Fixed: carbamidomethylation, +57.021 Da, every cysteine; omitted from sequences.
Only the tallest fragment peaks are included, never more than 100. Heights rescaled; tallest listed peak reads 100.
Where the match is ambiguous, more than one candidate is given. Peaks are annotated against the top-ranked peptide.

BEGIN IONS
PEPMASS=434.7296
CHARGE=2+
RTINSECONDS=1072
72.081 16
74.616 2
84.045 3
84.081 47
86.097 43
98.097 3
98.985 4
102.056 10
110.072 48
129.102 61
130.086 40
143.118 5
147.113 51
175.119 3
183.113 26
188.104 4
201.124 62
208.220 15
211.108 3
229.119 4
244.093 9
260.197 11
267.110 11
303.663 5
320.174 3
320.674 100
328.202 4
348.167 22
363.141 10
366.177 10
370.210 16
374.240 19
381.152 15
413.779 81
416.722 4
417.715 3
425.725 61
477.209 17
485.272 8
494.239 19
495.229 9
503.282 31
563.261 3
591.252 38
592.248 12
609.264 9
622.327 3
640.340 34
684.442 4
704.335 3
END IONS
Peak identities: 147.113 (y1), 260.197 (y2), 374.240 (y3), 503.282 (y4), 640.340 (y5), 320.674 (y5++), 370.210 (y6++), 229.119 (b2), 366.177 (b3), 609.264 (b5), 129.102 (y1-H2O), 130.086 (y1-NH3), 485.272 (y4-H2O), 622.327 (y5-H2O), 211.108 (b2-H2O), 348.167 (b3-H2O), 477.209 (b4-H2O), 591.252 (b5-H2O), 704.335 (b6-H2O), 102.056 (a1), 201.124 (a2), 425.725 (prec-H2O++), 244.093 (int(EN)), 267.110 (int(HE)), 363.141 (int(HEN-H2O)), 381.152 (int(HEN)), 494.239 (int(HENI)), 72.081 (imm V), 84.045 (imm E-H2O), 84.081 (imm K-NH3), 86.097 (imm L/I), 110.072 (imm H)
Plausible peptides: {"EVHENIK": 0.99}
Modifications: none | Theoretical neutral mass: 867.4450 Da | Mass error: -0.4 ppm | Explained intensity: 81% | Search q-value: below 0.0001 | Measured neutral mass: 867.445 Da | Residues whose order the peaks leave open: none

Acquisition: The biological source of the sample is Burkholderia sp. H5.7(2011). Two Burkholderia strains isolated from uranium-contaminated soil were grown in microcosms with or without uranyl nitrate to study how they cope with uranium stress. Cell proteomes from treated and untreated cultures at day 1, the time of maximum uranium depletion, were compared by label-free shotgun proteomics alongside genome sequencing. The sample: strain: SRS-46; genome: SAMN08567954; material: cells; treatment: uranyl nitrate; dose: 1000 µM uranium; time: 1 day; medium: 4 M medium with 0.04% yeast extract. Enzyme used for proteolysis: trypsin. The mass spectrometer was Q Exactive.